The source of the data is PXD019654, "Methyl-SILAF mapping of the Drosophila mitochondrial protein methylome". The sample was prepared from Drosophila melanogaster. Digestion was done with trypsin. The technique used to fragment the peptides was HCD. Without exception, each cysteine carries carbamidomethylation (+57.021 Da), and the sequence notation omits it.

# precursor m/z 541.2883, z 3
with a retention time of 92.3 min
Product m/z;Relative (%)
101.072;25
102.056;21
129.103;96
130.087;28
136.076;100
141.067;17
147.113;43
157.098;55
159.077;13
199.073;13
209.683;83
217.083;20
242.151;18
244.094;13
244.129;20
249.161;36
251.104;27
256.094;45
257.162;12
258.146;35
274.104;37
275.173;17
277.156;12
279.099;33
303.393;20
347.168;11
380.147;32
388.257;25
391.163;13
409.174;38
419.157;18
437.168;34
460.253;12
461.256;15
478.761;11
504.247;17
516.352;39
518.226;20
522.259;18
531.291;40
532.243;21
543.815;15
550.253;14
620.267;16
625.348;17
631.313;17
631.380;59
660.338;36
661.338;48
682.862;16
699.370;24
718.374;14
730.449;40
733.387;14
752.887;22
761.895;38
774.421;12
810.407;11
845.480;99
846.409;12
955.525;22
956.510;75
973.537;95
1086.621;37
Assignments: 101.072 = immonium Q | 129.103 = a2 | 130.087 = y1-NH3 | 136.076 = immonium Y | 141.067 = int(GT-H2O) | 147.113 = y1 | 157.098 = b2 | 159.077 = int(GT) | 199.073 = int(TD-H2O) | 217.083 = int(TD) | 242.151 = int(IQ) | 244.094 = int(QD) | 244.129 = int(DK) | 249.161 = int(YI-CO) | 251.104 = int(DY-CO) | 256.094 = int(GTD-H2O) | 257.162 = y2-H2O | 258.146 = b3 | 274.104 = int(GTD) | 275.173 = y2 | 277.156 = int(YI) | 279.099 = int(DY) | 380.147 = int(TDY) | 388.257 = y3 | 437.168 = int(GTDY) | 478.761 = y8-NH3(2+) | 516.352 = y4 | 518.226 = b5-H2O | 543.815 = y9(2+) | 625.348 = y10(2+) | 631.313 = b6-H2O | 631.380 = y5 | 682.862 = y11(2+) | 730.449 = y6 | 733.387 = y12(2+) | 752.887 = y13-H2O(2+) | 761.895 = y13(2+) | 845.480 = y7 | 955.525 = y8-H2O | 956.510 = y8-NH3 | 973.537 = y8 | 1086.621 = y9
Peptide call: VGTDYIQDVDKLQK 0.99
Modifications: none | Chemical formula: C71H116N18O25 | Backbone bonds with an ion: 13 of 13 | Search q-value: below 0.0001 | From protein: GEO09659p1 (Dmel\CG13220, Q6NP72) | Residues: 139-152 | Precursor neutral mass: 1620.843 Da